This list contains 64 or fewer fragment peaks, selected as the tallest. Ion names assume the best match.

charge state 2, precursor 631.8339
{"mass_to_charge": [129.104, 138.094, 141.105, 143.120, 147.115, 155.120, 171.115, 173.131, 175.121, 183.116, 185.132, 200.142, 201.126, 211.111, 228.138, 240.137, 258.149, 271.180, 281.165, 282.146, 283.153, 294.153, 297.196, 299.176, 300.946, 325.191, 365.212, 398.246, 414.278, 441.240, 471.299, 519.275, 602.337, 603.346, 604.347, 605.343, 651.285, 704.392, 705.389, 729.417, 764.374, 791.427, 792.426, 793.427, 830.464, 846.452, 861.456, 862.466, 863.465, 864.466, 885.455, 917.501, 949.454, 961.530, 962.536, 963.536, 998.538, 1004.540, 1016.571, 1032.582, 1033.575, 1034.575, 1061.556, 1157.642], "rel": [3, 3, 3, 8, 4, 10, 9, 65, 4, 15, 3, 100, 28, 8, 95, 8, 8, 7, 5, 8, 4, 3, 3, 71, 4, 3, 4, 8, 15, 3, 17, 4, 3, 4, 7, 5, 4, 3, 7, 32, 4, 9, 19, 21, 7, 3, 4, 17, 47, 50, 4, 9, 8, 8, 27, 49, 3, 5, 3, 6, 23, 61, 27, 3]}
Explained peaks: 129.10 is y1-H2O, 147.12 is y1, 173.13 is a2, 183.12 is b2-H2O, 201.13 is b2, 294.15 is y2, 651.29 is y5, 764.37 is y6, 885.46 is y8-CH4SO, 949.45 is y8, 998.54 is y9-CH4SO
Candidate: SLLGQLNQDM[Oxidation]K - strong
Modifications: oxidation on M10 | Elemental formula: C52H91N15O19S | Monoisotopic mass: 1261.6336 Da | Cleavages seen: 6 of 10

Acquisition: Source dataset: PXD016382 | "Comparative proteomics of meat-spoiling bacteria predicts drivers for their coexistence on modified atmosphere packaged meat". Experimental condition: material: bacterial cells; medium: meat simulation medium; time: exponential growth phase. Enzymatic digestion was performed using trypsin. The mass spectrometer used was Q Exactive HF-X, with HCD as the fragmentation method.